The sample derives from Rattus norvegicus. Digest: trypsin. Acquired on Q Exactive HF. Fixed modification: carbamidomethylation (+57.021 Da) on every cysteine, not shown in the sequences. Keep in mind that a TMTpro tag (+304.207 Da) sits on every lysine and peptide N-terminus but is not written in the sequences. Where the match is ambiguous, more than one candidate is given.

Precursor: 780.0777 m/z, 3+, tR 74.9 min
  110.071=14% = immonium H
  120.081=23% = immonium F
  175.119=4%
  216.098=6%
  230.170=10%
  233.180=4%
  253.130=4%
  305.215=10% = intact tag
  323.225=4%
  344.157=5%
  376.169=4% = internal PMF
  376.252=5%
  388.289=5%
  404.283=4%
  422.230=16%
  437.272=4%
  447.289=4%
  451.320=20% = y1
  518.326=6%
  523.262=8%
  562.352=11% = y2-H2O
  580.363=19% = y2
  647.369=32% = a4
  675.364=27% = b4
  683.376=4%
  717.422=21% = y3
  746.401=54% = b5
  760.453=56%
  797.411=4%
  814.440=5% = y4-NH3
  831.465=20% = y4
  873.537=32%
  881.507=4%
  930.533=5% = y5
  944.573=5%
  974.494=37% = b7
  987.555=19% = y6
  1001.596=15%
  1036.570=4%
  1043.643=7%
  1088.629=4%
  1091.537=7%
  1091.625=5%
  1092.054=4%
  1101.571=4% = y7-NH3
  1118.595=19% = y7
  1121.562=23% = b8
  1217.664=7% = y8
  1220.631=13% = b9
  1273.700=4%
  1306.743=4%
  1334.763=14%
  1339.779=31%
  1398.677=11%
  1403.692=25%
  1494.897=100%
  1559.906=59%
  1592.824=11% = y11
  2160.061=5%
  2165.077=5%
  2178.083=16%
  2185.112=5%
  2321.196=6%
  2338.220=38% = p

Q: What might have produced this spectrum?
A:
1. PSADAPMFVMGVNHEK 99%

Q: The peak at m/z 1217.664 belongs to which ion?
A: Peak m/z 1217.664 -> y8: the last 8 residues (VMGVNHEK), charge 1+.

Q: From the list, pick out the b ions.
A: b4, b5, b7, b8 and b9.

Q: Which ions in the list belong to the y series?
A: y1, y2, y3, y4, y5, y6, y7, y8 and y11.

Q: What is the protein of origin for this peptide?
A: Glyceraldehyde-3-phosphate dehydrogenase (Gapdh, P04797), residues 122 to 137; number of other genes with the same peptide: 5.